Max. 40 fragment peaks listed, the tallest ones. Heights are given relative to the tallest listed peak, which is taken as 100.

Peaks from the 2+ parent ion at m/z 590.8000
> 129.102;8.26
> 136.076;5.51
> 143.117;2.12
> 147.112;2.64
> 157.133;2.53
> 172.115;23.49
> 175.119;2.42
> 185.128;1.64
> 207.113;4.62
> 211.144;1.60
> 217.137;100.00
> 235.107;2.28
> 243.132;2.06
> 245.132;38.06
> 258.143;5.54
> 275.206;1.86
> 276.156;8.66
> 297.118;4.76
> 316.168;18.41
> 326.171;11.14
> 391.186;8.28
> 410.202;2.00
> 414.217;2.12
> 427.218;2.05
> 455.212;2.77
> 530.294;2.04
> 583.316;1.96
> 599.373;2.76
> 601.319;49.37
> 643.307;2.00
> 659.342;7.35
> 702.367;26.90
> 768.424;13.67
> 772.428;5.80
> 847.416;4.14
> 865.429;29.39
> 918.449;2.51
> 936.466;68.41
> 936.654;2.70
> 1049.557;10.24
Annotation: 129.102 y1-H2O, 136.076 immonium Y, 147.112 y1, 157.133 int(LA-CO), 185.128 int(LA), 207.113 int(AY-CO), 211.144 int(PL), 217.137 a2, 235.107 int(AY), 245.132 b2, 258.143 y2-H2O, 276.156 y2, 316.168 b3, 326.171 int(PLD), 391.186 y3, 427.218 int(TPLD), 455.212 int(PLDE), 601.319 y5, 702.367 y6, 847.416 y7-H2O, 865.429 y7, 918.449 y8-H2O, 936.466 y8, 1049.557 y9
Putative peptide: MLAYTPLDEK
P(correct): 0.99
Not ruled out: none
Mods: none; Elemental formula: C53H85N11O17S; Monoisotopic mass: 1179.5846 Da; Bond coverage: 8 of 9; Precursor neutral mass: 1179.585 Da

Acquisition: Origin (species): Homo sapiens. These are HCD spectra.